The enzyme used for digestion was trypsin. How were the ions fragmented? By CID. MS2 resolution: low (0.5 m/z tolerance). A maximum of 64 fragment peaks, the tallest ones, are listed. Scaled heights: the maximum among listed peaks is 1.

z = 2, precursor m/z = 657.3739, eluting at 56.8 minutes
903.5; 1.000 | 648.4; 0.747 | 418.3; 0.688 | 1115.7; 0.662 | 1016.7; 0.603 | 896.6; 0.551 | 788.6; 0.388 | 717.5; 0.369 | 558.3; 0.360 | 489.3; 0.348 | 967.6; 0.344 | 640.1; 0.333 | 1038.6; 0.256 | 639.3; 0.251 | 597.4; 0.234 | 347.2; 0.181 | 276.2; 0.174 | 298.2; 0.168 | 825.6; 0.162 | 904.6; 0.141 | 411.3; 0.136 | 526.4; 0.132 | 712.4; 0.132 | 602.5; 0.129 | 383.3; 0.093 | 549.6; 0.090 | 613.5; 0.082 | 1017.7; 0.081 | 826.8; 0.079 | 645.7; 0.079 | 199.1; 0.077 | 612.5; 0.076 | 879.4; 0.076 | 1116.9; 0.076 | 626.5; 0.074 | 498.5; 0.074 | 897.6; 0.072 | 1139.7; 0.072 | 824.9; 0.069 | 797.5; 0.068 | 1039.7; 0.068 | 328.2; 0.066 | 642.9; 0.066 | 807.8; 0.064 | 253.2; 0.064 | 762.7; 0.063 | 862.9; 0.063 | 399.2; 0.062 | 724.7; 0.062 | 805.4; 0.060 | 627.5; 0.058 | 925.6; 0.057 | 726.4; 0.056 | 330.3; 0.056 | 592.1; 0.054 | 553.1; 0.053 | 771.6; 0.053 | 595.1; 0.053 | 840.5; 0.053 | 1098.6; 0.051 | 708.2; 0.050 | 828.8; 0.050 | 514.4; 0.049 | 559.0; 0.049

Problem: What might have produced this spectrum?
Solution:
1. VVVLDADLAAATR, probability 0.99

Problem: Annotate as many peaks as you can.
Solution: [(199.1, "b2"), (276.2, "y2"), (298.2, "b3"), (330.3, "y3-NH3"), (347.2, "y3"), (383.3, "a4"), (411.3, "b4"), (418.3, "y4"), (489.3, "y5"), (498.5, "a5"), (526.4, "b5"), (549.6, "y11-H2O 2+"), (558.3, "y11 2+"), (597.4, "b6"), (602.5, "y6"), (648.4, "p-H2O 2+"), (712.4, "b7"), (717.5, "y7"), (788.6, "y8"), (797.5, "a8"), (825.6, "b8"), (826.8, "b8 M+1"), (896.6, "b9"), (897.6, "b9 M+1"), (903.5, "y9"), (904.6, "y9 M+1"), (967.6, "b10"), (1016.7, "y10"), (1017.7, "y10 M+1"), (1038.6, "b11"), (1039.7, "b11 M+1"), (1098.6, "y11-NH3"), (1115.7, "y11"), (1116.9, "y11 M+1"), (1139.7, "b12")]

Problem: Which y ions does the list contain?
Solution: y2, y3, y4, y5, y6, y7, y8, y9, y10 and y11.

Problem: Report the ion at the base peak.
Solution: Ion y9 is the peak at m/z 903.5: the last 9 residues (DADLAAATR), charge 1+.

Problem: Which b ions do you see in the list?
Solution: b2, b3, b4, b5, b6, b7, b8, b9, b10, b11 and b12.

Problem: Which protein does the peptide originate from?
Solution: Transketolase (SAMN02745229_00876, A0A1M5V571, Butyrivibrio fibrisolvens), residues 27 to 39.